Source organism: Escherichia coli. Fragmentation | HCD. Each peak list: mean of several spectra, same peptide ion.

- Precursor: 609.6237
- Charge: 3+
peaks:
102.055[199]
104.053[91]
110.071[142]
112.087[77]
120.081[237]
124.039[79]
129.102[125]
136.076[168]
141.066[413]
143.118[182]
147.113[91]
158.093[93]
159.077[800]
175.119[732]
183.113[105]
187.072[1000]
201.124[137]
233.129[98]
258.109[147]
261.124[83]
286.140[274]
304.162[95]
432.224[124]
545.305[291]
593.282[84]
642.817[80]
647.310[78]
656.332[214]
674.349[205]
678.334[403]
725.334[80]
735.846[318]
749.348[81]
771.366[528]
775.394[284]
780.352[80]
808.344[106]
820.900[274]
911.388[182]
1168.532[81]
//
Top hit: GEVADAVSGMLTELQER with a sodium ion in place of a proton (+21.982 Da); the site is not settled (confident, 99%)
Species: Escherichia coli
Fragment assignments: 187.072 [b2] | 159.077 [a2] | 175.119 [y1] | 771.366 [y14(2+)] | 735.846 [y13(2+)] | 545.305 [y4] | 775.394 [y6] | 286.140 [b3] | 820.900 [y15(2+)] | 656.332 [y5-18] | 674.349 [y5] | 102.055 [immonium E] | 258.109 [int QE] | 432.224 [y3] | 808.344 [b9] | 304.162 [y2] | 158.093 [y1-17] | 104.053 [immonium M] | 780.352 [a9] | 112.087 [immonium R-17]